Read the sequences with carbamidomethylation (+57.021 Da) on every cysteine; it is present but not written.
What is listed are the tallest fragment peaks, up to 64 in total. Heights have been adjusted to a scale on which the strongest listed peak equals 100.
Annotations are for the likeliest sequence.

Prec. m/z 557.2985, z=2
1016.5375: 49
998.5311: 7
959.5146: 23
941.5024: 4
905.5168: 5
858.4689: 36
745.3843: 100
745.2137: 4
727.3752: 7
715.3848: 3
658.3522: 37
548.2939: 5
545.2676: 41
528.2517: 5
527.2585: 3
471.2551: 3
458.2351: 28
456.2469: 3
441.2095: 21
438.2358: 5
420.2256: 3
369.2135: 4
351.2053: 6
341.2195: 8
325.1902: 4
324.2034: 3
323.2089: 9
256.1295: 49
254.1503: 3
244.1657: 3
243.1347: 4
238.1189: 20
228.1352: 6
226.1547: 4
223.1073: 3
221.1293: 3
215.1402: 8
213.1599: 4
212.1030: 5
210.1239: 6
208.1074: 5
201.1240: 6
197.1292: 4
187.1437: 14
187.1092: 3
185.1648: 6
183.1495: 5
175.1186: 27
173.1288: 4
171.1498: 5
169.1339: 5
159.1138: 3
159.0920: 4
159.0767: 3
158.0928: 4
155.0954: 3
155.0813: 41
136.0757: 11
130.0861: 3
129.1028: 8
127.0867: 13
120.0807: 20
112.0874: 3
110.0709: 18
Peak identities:
y7: 745.3843
y10: 1016.5375
b3: 256.1295
b2: 155.0813
y5: 545.2676
y6: 658.3522
y8: 858.4689
y4: 458.2351
y1: 175.1186
y9: 959.5146
y4-NH3: 441.2095
b3-H2O: 238.1189
TL-CO internal: 187.1437
a2: 127.0867
TL internal: 215.1402
a4: 341.2195
y10-H2O: 998.5311
y7-H2O: 727.3752
b4-H2O: 351.2053
a3: 228.1352
LS internal: 201.1240
b5-H2O: 438.2358
parent-H2O(2+): 548.2939
b4: 369.2135
y1-NH3: 158.0928
y9-H2O: 941.5024
LS-CO internal: 173.1288
TL-H2O internal: 197.1292
imm(R-NH3): 112.0874
GT internal: 159.0767
y9-H2O(2+): 471.2551
y5-H2O: 527.2585
b5: 456.2469
Best candidate: PGTLSLSPGER 99%
Modified residues: none; Molecular formula: C47H80N14O17; Calculated monoisotopic mass: 1112.5826 Da; Precursor mass error: -0.1 ppm; Intensity explained: 78%; Bond coverage: 8 of 10; Protein: Immunoglobulin kappa variable 3-20 (IGKV3-20, P01619); Location: 28-38; Neutral mass: 1112.582 Da; Specificity: one end was not made by the enzyme; Residues the ladder does not order: P8-E10

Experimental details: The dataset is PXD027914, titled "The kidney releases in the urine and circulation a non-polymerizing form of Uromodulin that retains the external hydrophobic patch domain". Species: Homo sapiens. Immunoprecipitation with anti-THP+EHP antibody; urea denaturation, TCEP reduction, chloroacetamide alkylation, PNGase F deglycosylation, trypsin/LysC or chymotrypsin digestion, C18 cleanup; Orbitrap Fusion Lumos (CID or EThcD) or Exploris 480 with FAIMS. Sample conditions: material: urine; method: Orbitrap Exploris 480, FAIMS 3 compensation voltages, 180 min gradient. Proteolysis was carried out with trypsin. Note that fragmentation was by HCD.